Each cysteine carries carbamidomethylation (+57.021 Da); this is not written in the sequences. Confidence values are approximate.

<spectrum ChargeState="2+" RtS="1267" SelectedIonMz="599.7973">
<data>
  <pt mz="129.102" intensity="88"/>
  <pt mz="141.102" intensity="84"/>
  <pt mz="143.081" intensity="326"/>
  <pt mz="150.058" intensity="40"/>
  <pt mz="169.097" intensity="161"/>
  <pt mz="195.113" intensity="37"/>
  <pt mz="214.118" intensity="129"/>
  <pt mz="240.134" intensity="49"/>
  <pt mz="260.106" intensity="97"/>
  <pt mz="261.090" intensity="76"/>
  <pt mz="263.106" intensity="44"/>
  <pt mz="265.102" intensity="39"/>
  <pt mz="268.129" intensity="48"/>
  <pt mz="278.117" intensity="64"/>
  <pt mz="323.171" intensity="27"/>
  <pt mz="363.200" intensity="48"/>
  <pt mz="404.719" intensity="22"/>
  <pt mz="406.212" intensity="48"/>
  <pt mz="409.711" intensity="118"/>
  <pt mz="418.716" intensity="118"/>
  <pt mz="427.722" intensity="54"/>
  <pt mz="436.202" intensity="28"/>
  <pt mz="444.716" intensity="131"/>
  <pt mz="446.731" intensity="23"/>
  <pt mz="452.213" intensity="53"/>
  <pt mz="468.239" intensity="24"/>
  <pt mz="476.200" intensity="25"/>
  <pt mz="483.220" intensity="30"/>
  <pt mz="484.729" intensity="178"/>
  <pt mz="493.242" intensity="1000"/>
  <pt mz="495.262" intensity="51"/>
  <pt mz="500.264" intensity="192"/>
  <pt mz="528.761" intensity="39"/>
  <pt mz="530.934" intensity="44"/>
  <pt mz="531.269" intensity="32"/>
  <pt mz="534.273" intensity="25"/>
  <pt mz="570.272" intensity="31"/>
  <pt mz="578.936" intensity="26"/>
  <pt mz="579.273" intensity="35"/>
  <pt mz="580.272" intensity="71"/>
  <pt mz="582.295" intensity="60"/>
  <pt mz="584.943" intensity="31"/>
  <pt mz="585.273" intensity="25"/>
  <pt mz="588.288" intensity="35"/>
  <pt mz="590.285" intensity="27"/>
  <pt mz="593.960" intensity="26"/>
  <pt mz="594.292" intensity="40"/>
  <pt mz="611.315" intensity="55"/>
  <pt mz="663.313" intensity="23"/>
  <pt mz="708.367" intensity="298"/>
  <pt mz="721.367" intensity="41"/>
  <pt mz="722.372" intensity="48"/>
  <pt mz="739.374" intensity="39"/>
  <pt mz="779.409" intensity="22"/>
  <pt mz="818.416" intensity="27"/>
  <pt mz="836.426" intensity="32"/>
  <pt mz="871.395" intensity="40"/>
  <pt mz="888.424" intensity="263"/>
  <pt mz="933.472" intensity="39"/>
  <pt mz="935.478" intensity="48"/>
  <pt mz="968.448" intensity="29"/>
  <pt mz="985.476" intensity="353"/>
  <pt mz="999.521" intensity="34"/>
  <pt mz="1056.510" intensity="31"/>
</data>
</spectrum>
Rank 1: AAAPPQEQKQM
Probability: 99%
Modifications: none; Monoisotopic mass: 1197.5812 Da; Precursor mass error: -1.0 ppm; Cleavages seen: 8 of 10; From protein: Polyadenylate-binding protein 4 (PABPC4, Q13310); Organism: Homo sapiens; Peptide ends: one end was not made by the enzyme; Residues whose order the peaks leave open: P5-Q6
Fragment annotation: y1 at 150.058, y2 at 278.117, y3 at 406.212, y4 at 534.273, y5 at 663.313, y7 at 888.424, y7++ at 444.716, y8 at 985.476, y8++ at 493.242, y9 at 1056.510, y9++ at 528.761, b2 at 143.081, b3 at 214.118, y2-H2O at 260.106, y2-NH3 at 261.090, y7-NH3 at 871.395, y7-NH3++ at 436.202, y8-NH3 at 968.448, y8-NH3++ at 484.729, internal AP-CO at 141.102, internal AP at 169.097, internal PP at 195.113, internal AAP at 240.134, internal PPQ at 323.171, internal PPQE at 452.213, internal PQEQ at 483.220, internal PPQEQ at 580.272, internal PQEQK at 611.315, internal PPQEQK at 708.367, internal PQEQKQ at 739.374

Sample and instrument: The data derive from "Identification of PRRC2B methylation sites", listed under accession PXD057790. The sample was obtained from Homo sapiens. The sample: strain: HEK 293T; extract: chymotrypsin digest. Enzyme used for proteolysis: chymotrypsin. Instrument = Q Exactive; fragmentation = HCD.